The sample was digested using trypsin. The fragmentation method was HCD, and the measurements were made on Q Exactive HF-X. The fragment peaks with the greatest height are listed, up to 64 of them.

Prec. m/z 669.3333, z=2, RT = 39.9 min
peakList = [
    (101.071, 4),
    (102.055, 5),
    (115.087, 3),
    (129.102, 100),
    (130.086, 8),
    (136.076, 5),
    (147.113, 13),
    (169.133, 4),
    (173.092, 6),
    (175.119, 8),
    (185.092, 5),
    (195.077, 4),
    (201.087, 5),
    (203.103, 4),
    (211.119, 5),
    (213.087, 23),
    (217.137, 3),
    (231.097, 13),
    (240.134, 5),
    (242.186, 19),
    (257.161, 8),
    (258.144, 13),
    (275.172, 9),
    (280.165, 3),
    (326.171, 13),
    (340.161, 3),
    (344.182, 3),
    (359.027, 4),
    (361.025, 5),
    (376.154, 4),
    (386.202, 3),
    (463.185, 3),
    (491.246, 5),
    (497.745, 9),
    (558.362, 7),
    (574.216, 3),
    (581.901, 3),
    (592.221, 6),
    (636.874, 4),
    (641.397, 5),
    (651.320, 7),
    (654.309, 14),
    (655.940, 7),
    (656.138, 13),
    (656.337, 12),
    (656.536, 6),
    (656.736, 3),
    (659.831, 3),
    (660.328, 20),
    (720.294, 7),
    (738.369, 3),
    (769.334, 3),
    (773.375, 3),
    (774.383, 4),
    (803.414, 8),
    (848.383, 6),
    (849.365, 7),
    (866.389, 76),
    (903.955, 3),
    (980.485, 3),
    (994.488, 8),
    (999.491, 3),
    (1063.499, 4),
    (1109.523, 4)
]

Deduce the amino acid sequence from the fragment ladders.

The neutral mass of the precursor (m/z 669.3333, 2+) is 1336.652 Da.

Start at 19.018 (water plus a proton) and follow the y series from the C-terminus:
y1 147.113: +128.095 = K
y2 275.172: +128.059 = Q
y4 491.246: +216.074 = a gap that could be C + L/I, or D + T, or E + S
y5 654.309: +163.063 = Y
y6 769.334: +115.025 = D
y7 866.389: +97.055 = P
y8 994.488: +128.099 = K
Between the last y ion and the whole peptide (MH+): 343.17 = an open gap

b ladder, starting at 1.007 for a proton, read from the N-terminus:
b2 231.097: +230.090 = a gap that could be E + T, or M + V
b3 344.182: +113.085 = L/I
b? 1063.499: +719.317 = an open gap
Last b ion to MH+ minus water: 256.15 = a gap that could be K + Q

The steps fix <230.090>LKPDY<216.074>QK, where a mass stands for residues that they leave open. Leu and Ile weigh the same, so both are written L.

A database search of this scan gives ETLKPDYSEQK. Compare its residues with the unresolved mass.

ET accounts for the 230.090 gap (calc. 230.090).
SE accounts for the 216.074 gap (calc. 216.075).
Total: 1336.651 Da calculated, 1336.652 Da from the precursor.

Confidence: secure
Explained peaks: 101.071 = immonium Q | 102.055 = a1 | 129.102 = y1-H2O | 130.086 = y1-NH3 | 136.076 = immonium Y | 147.113 = y1 | 203.103 = a2 | 213.087 = b2-H2O | 231.097 = b2 | 242.186 = int. LK | 257.161 = y2-H2O | 258.144 = y2-NH3 | 275.172 = y2 | 326.171 = b3-H2O | 344.182 = b3 | 386.202 = y3-H2O | 463.185 = int. PDYS | 491.246 = y4 | 497.745 = y8 2+ | 592.221 = int. PDYSE | 654.309 = y5 | 660.328 = precursor-H2O 2+ | 769.334 = y6 | 848.383 = y7-H2O | 849.365 = y7-NH3 | 866.389 = y7 | 994.488 = y8 | 1063.499 = b9